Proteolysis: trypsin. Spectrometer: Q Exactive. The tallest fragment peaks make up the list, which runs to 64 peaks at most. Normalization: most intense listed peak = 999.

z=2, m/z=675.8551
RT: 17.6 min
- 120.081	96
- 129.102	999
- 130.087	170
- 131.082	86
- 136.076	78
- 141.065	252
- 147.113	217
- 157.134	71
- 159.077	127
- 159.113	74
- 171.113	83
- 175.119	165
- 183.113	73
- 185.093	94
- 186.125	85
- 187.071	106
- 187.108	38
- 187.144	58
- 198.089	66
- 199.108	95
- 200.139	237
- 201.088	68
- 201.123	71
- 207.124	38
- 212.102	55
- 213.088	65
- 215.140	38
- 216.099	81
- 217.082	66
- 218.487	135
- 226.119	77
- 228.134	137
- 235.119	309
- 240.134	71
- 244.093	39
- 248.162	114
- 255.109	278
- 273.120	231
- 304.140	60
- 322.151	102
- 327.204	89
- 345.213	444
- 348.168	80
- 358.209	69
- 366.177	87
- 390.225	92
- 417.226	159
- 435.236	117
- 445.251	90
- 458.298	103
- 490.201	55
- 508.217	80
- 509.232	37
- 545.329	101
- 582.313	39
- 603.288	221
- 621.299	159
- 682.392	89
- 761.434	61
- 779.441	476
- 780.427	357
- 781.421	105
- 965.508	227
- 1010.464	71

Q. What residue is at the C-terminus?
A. K = lysine.

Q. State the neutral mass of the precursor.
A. 1349.696 Da, i.e. (m/z − 1.00728) × 2.

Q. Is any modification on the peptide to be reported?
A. No.

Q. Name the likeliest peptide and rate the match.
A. GTNLGEPHSLPTK, probability 0.99

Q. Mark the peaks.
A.
129.102 → y1-H2O
130.087 → y1-NH3
131.082 → a2
141.065 → b2-H2O
147.113 → y1
159.077 → b2
248.162 → y2
255.109 → b3-H2O
273.120 → b3
304.140 → int. PHS-H2O
322.151 → int. PHS
327.204 → y3-H2O
345.213 → y3
390.225 → y7^2
435.236 → int. PHSL
458.298 → y4
545.329 → y5
682.392 → y6
761.434 → y7-H2O
779.441 → y7
965.508 → y9